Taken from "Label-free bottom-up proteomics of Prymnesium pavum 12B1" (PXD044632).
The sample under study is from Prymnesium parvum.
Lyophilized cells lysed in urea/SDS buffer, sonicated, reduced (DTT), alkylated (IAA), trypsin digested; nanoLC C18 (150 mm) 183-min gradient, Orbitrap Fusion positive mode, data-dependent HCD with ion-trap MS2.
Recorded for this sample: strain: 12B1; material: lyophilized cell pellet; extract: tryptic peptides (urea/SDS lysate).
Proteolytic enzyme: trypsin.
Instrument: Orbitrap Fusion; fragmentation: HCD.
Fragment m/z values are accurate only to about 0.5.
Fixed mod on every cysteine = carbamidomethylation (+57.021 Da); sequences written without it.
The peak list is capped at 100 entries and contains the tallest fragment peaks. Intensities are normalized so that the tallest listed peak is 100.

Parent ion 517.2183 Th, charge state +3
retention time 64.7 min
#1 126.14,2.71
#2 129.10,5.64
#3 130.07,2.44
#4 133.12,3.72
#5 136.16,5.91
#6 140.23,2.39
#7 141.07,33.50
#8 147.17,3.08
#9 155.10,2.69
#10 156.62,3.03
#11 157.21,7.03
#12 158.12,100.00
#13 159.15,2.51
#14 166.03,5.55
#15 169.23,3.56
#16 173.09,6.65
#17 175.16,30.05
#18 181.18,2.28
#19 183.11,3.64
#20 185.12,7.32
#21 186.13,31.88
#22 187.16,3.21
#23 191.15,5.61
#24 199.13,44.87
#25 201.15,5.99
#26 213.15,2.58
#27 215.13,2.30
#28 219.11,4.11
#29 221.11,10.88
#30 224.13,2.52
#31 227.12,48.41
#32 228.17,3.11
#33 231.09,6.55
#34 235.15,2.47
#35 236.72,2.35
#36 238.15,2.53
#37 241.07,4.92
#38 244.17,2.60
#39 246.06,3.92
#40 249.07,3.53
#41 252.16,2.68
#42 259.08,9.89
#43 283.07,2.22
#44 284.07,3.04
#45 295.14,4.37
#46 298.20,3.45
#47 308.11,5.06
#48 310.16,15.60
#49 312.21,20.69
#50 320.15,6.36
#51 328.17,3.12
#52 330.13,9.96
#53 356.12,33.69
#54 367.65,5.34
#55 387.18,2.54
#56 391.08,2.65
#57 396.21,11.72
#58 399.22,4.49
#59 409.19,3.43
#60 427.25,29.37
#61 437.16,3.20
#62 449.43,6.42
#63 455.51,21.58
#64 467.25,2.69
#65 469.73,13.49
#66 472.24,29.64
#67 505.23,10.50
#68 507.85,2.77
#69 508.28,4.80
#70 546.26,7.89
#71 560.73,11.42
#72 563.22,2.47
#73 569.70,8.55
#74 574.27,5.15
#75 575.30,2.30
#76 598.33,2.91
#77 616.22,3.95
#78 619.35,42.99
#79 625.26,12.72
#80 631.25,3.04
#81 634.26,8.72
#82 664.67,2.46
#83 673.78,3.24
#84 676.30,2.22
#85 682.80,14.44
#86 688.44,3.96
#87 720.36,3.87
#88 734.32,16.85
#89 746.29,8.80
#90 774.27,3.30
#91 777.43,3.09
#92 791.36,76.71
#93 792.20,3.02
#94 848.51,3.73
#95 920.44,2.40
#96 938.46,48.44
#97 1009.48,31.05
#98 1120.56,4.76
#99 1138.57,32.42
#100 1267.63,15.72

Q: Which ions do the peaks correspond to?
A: {"a2": 158.12, "y6": 791.36, "y7": 938.46, "y4": 619.35, "y9": 1138.57, "b2": 186.13, "y8": 1009.48, "y1": 175.16, "y3": 472.24, "y2": 312.21, "y5": 734.32, "y10": 1267.63, "y4++": 310.16, "y11++": 682.80, "y7++": 469.73, "y10-H2O++": 625.26, "y6++": 396.21, "y9-H2O++": 560.73, "y8++": 505.23, "y10++": 634.26, "y9++": 569.70, "b12++": 688.44, "y6 isotope": 792.20, "y7-H2O": 920.44}

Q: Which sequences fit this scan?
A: NAPEEAFGDFCHR, probability 99%

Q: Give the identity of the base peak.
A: mz=158.12; ion=a2; description=the first 2 residues (NA), charge 1+, minus CO

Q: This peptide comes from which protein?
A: Assimilatory sulfite reductase (ferredoxin) (AB1Y20_008650, A0AB34IV53), residues 637 to 649.

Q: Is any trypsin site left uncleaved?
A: Zero missed sites.